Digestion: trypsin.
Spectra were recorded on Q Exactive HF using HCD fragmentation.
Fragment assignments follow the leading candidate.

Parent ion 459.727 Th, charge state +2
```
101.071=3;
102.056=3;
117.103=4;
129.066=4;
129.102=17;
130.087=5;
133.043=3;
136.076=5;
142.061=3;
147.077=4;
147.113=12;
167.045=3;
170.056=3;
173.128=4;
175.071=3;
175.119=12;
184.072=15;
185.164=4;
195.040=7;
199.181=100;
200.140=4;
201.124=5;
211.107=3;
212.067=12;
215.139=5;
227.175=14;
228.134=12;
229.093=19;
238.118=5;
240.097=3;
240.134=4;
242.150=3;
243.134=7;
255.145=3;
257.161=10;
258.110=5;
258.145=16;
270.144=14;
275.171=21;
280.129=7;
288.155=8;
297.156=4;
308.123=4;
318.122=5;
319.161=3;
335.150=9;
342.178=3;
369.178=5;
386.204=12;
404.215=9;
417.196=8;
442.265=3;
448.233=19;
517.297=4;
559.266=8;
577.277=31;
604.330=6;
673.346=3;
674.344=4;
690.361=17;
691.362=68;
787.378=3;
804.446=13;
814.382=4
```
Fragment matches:
* 175.119 = y1
* 335.150 = y2
* 448.233 = y3
* 577.277 = y4
* 690.361 = y5
* 229.093 = b2
* 342.178 = b3
* 318.122 = y2-NH3
* 559.266 = y4-H2O
* 787.378 = y6-NH3
* 212.067 = b2-NH3
* 102.056 = immonium E
* 133.043 = immonium C(cam)
Candidates, best first:
- NNIEIC[Carbamidomethyl]R, probability 98%
PTMs: carbamidomethylation on C6
Formula: C36H63N13O13S
Measured neutral mass: 917.439 Da